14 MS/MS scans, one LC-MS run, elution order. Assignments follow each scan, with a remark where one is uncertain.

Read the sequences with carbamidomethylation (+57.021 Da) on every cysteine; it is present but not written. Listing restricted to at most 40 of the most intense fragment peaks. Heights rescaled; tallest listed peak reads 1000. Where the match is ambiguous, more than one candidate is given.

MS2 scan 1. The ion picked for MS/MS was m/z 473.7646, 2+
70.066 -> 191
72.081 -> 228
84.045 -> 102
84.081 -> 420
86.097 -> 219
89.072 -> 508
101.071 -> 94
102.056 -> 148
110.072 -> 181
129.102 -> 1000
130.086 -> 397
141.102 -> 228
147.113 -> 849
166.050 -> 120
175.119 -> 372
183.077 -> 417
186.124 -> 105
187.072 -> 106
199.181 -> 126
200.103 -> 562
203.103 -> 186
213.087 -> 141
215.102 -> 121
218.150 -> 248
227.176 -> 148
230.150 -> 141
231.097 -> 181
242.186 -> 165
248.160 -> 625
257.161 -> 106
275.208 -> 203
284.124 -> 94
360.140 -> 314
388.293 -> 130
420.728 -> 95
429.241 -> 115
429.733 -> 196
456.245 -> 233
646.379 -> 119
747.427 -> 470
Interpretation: AQTEELKK (confidence 0.90)
Formula: C40H71N11O15
Monoisotopic mass: 945.5131 Da
Precursor error: +1.6 ppm
Backbone bonds with an ion: 5 of 7
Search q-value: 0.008
Observed mass: 945.515 Da
Order not shown by the fragments: A1-Q2
Peaks accounted for: 84.045 imm(E-H2O) | 84.081 imm(K-NH3) | 86.097 imm(L/I) | 101.071 imm(Q) | 102.056 imm(E) | 129.102 y1-H2O | 130.086 y1-NH3 | 147.113 y1 | 183.077 b2-NH3 | 200.103 b2 | 275.208 y2 | 284.124 b3-NH3 | 360.140 internal TEE | 388.293 y3 | 429.241 y7-H2O^2+ | 429.733 y7-NH3^2+ | 646.379 y5 | 747.427 y6

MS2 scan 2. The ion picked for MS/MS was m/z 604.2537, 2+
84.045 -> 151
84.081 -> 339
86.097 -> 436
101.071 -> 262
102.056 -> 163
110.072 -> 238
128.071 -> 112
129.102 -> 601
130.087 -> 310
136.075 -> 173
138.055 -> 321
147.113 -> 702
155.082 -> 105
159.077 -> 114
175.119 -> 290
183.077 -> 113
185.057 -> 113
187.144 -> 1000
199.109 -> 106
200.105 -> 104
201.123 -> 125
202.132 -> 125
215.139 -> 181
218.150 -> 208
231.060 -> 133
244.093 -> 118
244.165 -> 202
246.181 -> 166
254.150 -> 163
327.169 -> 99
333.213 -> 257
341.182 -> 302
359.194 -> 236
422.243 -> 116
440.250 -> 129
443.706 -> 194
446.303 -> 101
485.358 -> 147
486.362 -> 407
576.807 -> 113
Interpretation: DDESASTEEPK (confidence 0.35)
Observed mass: 1206.493 Da
Peaks accounted for: 84.045 imm(E-H2O) | 84.081 imm(K-NH3) | 102.056 imm(E) | 129.102 y1-H2O | 130.087 y1-NH3 | 147.113 y1 | 231.060 b2 | 244.165 y2

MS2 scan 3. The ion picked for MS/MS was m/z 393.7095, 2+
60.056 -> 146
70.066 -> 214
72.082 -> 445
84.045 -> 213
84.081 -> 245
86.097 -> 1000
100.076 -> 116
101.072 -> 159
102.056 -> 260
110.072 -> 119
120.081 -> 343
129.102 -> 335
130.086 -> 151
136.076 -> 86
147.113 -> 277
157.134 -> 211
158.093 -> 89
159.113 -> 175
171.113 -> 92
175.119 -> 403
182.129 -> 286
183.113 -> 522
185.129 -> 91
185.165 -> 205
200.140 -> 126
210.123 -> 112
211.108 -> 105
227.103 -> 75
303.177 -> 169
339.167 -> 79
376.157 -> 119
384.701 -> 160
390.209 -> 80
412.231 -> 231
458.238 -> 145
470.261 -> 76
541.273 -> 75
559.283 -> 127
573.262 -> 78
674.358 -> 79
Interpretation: GAVETGPR (confidence 0.50)
Observed mass: 785.404 Da
Peaks accounted for: 70.066 imm(P) | 72.082 imm(V) | 84.045 imm(E-H2O) | 101.072 a2 | 102.056 imm(E) | 158.093 y1-NH3 | 175.119 y1 | 200.140 a3 | 210.123 b3-H2O | 339.167 b4-H2O | 384.701 p-H2O^2+ | 412.231 y4-H2O | 541.273 y5-H2O | 559.283 y5

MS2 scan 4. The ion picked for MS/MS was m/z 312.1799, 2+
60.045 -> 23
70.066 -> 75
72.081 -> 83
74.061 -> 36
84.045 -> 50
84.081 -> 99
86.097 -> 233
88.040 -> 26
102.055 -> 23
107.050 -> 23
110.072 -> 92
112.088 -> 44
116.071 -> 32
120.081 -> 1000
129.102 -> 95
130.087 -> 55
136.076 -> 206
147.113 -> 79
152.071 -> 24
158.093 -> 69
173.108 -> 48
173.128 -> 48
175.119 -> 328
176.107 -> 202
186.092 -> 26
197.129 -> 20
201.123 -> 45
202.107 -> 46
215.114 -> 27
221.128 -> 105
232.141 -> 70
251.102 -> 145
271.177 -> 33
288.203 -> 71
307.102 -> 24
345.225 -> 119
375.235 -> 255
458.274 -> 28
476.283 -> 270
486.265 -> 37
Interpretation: no reliable match
Observed mass: 622.345 Da

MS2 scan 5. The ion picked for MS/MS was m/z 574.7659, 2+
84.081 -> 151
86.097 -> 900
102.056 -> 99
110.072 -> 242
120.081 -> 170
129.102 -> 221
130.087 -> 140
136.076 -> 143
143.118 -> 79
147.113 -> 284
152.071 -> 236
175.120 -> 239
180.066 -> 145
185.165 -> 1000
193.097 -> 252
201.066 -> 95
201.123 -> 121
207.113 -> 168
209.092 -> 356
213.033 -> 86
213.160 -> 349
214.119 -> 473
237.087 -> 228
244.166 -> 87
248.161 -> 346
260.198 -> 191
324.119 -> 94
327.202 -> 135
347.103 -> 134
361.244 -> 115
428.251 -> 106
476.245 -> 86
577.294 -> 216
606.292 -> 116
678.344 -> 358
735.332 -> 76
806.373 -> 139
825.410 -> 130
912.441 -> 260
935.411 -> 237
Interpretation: no peptide assigned
Observed mass: 1147.517 Da

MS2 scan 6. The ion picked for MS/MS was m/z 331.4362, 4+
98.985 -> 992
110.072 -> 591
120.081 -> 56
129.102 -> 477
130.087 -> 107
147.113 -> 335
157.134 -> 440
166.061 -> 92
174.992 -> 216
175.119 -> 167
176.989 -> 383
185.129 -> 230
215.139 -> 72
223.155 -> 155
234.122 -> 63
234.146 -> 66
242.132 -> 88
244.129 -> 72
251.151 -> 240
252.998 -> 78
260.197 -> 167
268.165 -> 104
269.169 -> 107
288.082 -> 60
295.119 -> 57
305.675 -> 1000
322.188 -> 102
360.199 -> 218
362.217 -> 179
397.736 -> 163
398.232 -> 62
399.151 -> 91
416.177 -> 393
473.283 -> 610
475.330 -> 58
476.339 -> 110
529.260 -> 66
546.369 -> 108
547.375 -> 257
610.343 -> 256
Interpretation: unknown
Observed mass: 1321.716 Da

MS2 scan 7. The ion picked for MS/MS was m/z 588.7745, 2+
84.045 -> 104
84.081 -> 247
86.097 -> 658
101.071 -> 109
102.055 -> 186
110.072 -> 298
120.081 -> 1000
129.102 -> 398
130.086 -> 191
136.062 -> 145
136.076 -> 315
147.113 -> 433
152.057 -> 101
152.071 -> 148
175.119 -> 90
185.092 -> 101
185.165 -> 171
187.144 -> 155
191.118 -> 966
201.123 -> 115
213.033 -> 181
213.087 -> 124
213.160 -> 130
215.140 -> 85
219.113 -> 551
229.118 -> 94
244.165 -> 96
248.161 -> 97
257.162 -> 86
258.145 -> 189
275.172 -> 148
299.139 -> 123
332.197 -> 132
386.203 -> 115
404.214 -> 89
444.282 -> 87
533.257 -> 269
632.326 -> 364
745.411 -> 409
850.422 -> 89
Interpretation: KEQEEEEQK (confidence 0.95)
Formula: C47H77N13O22
Monoisotopic mass: 1175.5306 Da
Precursor error: +3.3 ppm
Backbone bonds with an ion: 6 of 8
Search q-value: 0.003
Observed mass: 1175.534 Da
Order not shown by the fragments: K1-E2
Peaks accounted for: 84.045 imm(E-H2O) | 84.081 imm(K-NH3) | 101.071 imm(Q) | 102.055 imm(E) | 129.102 y1-H2O | 130.086 y1-NH3 | 147.113 y1 | 257.162 y2-H2O | 258.145 b2 | 275.172 y2 | 386.203 b3 | 404.214 y3 | 533.257 y4

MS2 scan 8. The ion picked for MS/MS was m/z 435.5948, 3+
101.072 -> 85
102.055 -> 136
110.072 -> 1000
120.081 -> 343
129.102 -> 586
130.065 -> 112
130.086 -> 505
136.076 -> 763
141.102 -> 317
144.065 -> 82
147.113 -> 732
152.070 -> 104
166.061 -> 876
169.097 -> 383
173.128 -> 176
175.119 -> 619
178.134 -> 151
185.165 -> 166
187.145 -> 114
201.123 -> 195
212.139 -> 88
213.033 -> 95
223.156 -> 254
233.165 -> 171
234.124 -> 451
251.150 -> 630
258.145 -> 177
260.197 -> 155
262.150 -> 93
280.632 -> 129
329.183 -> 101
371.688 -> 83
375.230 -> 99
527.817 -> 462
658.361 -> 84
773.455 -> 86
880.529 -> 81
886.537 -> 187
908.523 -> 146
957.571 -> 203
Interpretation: IHPALVRELEK (confidence 0.95)
Formula: C59H101N17O16
Monoisotopic mass: 1303.7612 Da
Precursor error: +1.0 ppm
Backbone bonds with an ion: 5 of 10
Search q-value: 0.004
Observed mass: 1303.763 Da
Order not shown by the fragments: I1-H2, V6-E10
Peaks accounted for: 102.055 imm(E) | 110.072 imm(H) | 129.102 y1-H2O | 130.086 y1-NH3 | 147.113 y1 | 223.156 a2 | 251.150 b2 | 258.145 y2-H2O | 329.183 y5-NH3^2+ | 527.817 y9^2+ | 773.455 y6 | 886.537 y7 | 957.571 y8

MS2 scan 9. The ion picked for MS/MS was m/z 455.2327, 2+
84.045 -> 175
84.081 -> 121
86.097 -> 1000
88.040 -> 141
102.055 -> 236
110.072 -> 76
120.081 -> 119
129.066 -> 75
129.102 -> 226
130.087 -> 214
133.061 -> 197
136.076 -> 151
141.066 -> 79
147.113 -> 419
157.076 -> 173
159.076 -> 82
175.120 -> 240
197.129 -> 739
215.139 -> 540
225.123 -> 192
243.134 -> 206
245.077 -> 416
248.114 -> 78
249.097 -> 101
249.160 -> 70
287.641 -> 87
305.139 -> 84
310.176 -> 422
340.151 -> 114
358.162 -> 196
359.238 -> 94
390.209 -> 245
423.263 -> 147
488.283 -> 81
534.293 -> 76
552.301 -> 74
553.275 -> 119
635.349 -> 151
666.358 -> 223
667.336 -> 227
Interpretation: ELDELYK (confidence 0.85)
Formula: C41H64N8O15
Monoisotopic mass: 908.4491 Da
Precursor error: +1.9 ppm
Backbone bonds with an ion: 5 of 6
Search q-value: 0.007
Observed mass: 908.451 Da
Order not shown by the fragments: E1-L2
Peaks accounted for: 84.045 imm(E-H2O) | 84.081 imm(K-NH3) | 86.097 imm(L/I) | 88.040 imm(D) | 102.055 a1 | 129.102 y1-H2O | 130.087 y1-NH3 | 136.076 imm(Y) | 147.113 y1 | 215.139 a2 | 225.123 b2-H2O | 243.134 b2 | 245.077 internal DE | 310.176 y2 | 340.151 b3-H2O | 358.162 b3 | 423.263 y3 | 534.293 y4-H2O | 552.301 y4 | 667.336 y5

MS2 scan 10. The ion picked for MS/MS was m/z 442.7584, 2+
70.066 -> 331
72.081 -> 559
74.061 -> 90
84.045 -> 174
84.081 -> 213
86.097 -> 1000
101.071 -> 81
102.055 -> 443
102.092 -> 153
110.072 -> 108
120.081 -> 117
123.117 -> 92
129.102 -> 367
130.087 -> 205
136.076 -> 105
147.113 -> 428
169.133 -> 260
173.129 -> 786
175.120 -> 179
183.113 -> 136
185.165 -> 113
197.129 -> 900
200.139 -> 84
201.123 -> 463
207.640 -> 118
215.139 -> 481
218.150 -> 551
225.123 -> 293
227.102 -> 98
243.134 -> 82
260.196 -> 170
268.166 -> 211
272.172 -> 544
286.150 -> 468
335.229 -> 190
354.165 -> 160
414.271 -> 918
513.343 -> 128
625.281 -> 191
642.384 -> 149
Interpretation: ELEVPVAK (confidence 0.90)
Formula: C40H69N9O13
Monoisotopic mass: 883.5015 Da
Precursor error: +0.9 ppm
Backbone bonds with an ion: 5 of 7
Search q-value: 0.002
Observed mass: 883.502 Da
Order not shown by the fragments: E1-L2, P5-V6
Peaks accounted for: 70.066 imm(P) | 72.081 imm(V) | 84.045 imm(E-H2O) | 84.081 imm(K-NH3) | 86.097 imm(L/I) | 102.055 a1 | 129.102 y1-H2O | 130.087 y1-NH3 | 147.113 y1 | 169.133 internal VP-CO | 197.129 internal VP | 200.139 y2-H2O | 201.123 y2-NH3 | 207.640 y4^2+ | 215.139 a2 | 218.150 y2 | 225.123 b2-H2O | 243.134 b2 | 268.166 internal PVA | 354.165 b3-H2O | 414.271 y4 | 513.343 y5 | 642.384 y6

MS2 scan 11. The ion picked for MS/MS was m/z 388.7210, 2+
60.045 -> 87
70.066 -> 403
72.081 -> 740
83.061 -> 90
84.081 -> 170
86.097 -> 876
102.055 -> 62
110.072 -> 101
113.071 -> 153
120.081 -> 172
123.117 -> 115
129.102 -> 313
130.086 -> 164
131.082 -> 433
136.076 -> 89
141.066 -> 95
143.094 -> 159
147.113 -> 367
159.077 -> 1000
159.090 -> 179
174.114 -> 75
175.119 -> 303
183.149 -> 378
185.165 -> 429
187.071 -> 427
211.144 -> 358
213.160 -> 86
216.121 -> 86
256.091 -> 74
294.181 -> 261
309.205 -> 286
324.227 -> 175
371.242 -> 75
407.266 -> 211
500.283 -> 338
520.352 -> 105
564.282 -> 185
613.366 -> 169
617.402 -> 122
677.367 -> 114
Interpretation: no confident match
Observed mass: 775.427 Da

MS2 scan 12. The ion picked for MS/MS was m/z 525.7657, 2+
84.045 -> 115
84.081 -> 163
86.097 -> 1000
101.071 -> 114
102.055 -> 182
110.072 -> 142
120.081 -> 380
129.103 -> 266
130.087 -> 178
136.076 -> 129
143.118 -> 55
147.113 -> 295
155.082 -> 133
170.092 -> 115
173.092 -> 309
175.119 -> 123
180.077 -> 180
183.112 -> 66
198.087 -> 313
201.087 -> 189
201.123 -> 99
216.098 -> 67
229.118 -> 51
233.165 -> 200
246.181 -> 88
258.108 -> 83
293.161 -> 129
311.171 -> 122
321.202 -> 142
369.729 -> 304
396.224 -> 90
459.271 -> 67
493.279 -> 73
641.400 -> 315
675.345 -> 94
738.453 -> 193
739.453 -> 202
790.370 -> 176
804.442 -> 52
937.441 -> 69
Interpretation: LFDTDNIGR (confidence 0.90)
Formula: C45H71N13O16
Monoisotopic mass: 1049.5142 Da
Precursor error: +2.5 ppm
Backbone bonds with an ion: 5 of 8
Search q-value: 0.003
Observed mass: 1049.517 Da
Order not shown by the fragments: T4-D5, N6-G8
Peaks accounted for: 86.097 imm(L/I) | 120.081 imm(F) | 175.119 y1 | 233.165 a2 | 459.271 y4 | 675.345 y6 | 790.370 y7 | 937.441 y8

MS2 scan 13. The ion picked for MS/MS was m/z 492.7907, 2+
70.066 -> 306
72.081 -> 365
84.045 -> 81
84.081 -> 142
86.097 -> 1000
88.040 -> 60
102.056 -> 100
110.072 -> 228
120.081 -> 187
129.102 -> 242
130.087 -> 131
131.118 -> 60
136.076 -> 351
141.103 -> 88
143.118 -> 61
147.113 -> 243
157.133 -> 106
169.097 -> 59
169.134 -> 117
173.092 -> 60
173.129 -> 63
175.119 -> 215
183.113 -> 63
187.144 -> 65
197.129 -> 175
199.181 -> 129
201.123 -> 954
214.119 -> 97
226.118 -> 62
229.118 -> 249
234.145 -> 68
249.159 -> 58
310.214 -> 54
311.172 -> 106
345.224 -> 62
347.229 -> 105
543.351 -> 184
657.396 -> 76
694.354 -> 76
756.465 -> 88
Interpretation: DIVNPVISK (confidence 0.90)
Formula: C44H77N11O14
Monoisotopic mass: 983.5651 Da
Precursor error: +1.7 ppm
Backbone bonds with an ion: 6 of 8
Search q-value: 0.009
Observed mass: 983.567 Da
Order not shown by the fragments: D1-I2, P5-V6
Peaks accounted for: 70.066 imm(P) | 72.081 imm(V) | 84.081 imm(K-NH3) | 86.097 imm(L/I) | 88.040 a1 | 129.102 y1-H2O | 130.087 y1-NH3 | 147.113 y1 | 169.134 internal PV-CO | 197.129 internal PV | 201.123 a2 | 214.119 internal VN | 229.118 b2 | 234.145 y2 | 310.214 internal PVI | 311.172 internal VNP | 347.229 y3 | 543.351 y5 | 657.396 y6 | 756.465 y7

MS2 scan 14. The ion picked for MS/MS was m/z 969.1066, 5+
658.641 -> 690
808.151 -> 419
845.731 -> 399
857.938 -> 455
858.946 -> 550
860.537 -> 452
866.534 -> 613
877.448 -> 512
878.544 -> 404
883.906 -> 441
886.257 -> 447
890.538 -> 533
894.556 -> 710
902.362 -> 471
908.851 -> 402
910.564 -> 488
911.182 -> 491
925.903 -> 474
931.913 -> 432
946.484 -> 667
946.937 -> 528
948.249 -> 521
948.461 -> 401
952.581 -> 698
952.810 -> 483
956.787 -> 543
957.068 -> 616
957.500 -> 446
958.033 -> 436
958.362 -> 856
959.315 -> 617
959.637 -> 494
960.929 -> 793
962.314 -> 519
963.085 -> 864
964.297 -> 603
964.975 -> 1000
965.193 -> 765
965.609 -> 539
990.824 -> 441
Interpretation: no reliable match
Observed mass: 4840.497 Da

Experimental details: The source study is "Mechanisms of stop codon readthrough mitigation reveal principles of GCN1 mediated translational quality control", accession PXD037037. Species in the dataset: Caenorhabditis elegans and Homo sapiens. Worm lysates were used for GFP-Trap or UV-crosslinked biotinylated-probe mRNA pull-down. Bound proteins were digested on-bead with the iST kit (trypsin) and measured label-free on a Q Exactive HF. Enzyme: trypsin. Mass spectrometer Q Exactive HF, fragmentation HCD.